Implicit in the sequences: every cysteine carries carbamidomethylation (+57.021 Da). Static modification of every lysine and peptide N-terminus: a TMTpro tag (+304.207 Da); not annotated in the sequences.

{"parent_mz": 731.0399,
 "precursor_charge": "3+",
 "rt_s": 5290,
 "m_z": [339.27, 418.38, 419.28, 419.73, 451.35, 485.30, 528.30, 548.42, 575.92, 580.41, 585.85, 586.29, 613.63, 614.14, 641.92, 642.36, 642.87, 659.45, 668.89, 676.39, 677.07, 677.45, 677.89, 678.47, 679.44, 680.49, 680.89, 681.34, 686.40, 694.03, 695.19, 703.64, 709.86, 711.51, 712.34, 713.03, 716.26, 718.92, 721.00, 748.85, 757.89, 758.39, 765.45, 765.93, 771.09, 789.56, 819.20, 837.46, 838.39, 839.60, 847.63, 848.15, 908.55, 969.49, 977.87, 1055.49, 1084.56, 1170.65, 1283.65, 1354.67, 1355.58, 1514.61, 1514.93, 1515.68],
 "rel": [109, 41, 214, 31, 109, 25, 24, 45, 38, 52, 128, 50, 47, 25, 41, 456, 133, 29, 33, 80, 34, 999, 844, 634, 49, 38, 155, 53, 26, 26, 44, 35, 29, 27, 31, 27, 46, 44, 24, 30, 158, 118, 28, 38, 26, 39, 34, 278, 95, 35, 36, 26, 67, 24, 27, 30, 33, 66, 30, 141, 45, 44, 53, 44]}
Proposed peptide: LSGDCFADLACPEK 99%
Molecular formula: C82[13C]14H153N19[15N]4O30S2; Theoretical neutral mass: 2190.0946 Da; Error: +1.5 ppm; Order not shown by the fragments: S2-A7, A10-P12
Fragment ions: y3+ or b4+ 677.45, y9++ or b10++ 677.89, b9++ 642.36, y4+ or b5+ 837.46, y4++ or b5++ 419.28, y10++ or b11++ 757.89, b10+ or y9+ 1354.67, b8++ 585.85, y3++ or b4++ 339.27, y1+ 451.35, y5+ 908.55, b8+ 1170.65, y2+ 580.41, b1+ 418.38, b9+ 1283.65, b7+ 1055.49, b7++ 528.30

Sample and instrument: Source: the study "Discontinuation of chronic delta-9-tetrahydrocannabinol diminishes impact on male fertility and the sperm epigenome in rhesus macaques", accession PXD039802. This sample is of Macaca mulatta origin. The sample: run type: fraction series; material: seminal fluid; mixed conditions: pre-THC, moderate THC, heavy THC and post-discontinuation samples plus pooled reference. Protein digestion was performed with trypsin. Acquisition was done on Orbitrap Fusion. MS2 resolution: low (0.5 m/z tolerance).